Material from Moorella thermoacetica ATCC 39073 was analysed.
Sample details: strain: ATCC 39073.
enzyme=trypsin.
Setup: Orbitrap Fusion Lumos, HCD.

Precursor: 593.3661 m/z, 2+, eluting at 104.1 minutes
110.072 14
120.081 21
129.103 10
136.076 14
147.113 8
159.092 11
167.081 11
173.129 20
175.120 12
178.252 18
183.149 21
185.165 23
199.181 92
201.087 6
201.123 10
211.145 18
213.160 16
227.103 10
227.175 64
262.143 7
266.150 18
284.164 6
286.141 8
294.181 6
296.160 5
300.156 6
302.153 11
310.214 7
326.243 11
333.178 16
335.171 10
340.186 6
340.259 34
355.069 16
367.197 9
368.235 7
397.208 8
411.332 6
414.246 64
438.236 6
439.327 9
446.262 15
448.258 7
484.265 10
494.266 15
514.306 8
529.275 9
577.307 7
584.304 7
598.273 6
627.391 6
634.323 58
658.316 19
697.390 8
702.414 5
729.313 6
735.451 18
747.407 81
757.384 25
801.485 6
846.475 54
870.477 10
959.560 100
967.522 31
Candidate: LILVLGMLADK
Estimated confidence: almost certain
Formula: C55H100N12O14S
Monoisotopic mass: 1184.7203 Da
Error: -2.2 ppm
Intensity explained: 53%
Measured neutral mass: 1184.718 Da
Assigned peaks:
mz,ion
147.113,y1
262.143,y2
333.178,y3
446.262,y4
577.307,y5
634.323,y6
747.407,y7
846.475,y8
959.560,y9
227.175,b2
340.259,b3
439.327,b4
129.103,y1-H2O
199.181,a2
411.332,a4
185.165,internal LV-CO
213.160,internal LV
300.156,internal LAD
302.153,internal LGM
326.243,internal ILV